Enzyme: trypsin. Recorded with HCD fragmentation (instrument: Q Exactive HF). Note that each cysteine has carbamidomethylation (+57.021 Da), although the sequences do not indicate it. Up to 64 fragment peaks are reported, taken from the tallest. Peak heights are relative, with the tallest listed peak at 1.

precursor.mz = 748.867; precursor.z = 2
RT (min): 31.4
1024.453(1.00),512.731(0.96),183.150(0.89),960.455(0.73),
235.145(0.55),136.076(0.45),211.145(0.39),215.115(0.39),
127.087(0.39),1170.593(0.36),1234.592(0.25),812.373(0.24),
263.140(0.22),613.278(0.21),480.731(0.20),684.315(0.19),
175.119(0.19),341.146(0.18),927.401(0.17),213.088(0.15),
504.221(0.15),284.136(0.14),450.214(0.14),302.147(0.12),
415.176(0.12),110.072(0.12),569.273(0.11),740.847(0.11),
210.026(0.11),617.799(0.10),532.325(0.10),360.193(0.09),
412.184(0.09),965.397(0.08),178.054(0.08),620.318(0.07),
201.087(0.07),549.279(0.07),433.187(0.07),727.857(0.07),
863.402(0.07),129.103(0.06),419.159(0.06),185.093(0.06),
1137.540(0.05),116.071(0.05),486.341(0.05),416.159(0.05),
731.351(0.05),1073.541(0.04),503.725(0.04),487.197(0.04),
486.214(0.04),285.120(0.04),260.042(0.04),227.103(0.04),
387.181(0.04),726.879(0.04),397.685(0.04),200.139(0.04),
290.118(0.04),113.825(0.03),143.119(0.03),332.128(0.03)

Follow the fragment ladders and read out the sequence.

Precursor neutral mass is 1495.719 Da (m/z 748.867, charge state 2+).

The y ladder begins at 19.018 (water plus a proton) and is read from the C-terminus:
y1 175.119: +156.101 = R
y ion 450.214: +275.095 = perhaps M(+15.99) + Q (order unknown)
y ion 613.278: +163.064 = Y
y ion 684.315: +71.037 = A
y ion 812.373: +128.058 = Q
y ion 927.401: +115.028 = D
y ion 1024.453: +97.052 = P
y ion 1137.540: +113.087 = L/I
y ion 1234.592: +97.052 = P
The whole peptide (MH+) lies 262.13 above the last y ion, matching perhaps V + Y (order unknown)

Stepping through the b ions from the N-terminus, beginning from a proton (1.007):
b2 263.140: +262.133 = perhaps V + Y (order unknown)
b3 360.193: +97.053 = P

The steps fix [gap 262.133]PLPDQAY[gap 275.095]R, where a mass stands for residues that they leave open. Any L could be I.

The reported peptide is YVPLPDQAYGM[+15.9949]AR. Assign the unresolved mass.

262.133: YV, 262.132 by calculation
275.095: GM[+15.9949]A, 275.094 by calculation
The whole peptide comes to 1495.713 Da, against 1495.719 measured.

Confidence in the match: 0.99
Annotated peaks: {"1024.453": "y(9)", "512.731": "y(9)++", "183.150": "internal-PL-CO", "960.455": "y(9)-CH4SO", "235.145": "a(2)", "136.076": "immonium Y", "211.145": "internal-PL", "1170.593": "y(11)-CH4SO", "1234.592": "y(11)", "812.373": "y(7)", "263.140": "b(2)", "613.278": "y(5)", "480.731": "y(9)-CH4SO++", "684.315": "y(6)", "175.119": "y(1)", "341.146": "internal-PDQ", "927.401": "y(8)", "213.088": "internal-PD", "504.221": "y(9)-NH3++", "450.214": "y(4)", "569.273": "y(10)++", "617.799": "y(11)++", "360.193": "b(3)", "412.184": "internal-PDQA", "620.318": "y(6)-CH4SO", "549.279": "y(5)-CH4SO", "433.187": "y(4)-NH3", "863.402": "y(8)-CH4SO", "185.093": "internal-PD-CO", "1137.540": "y(10)", "1073.541": "y(10)-CH4SO", "503.725": "y(9)-H2O++"}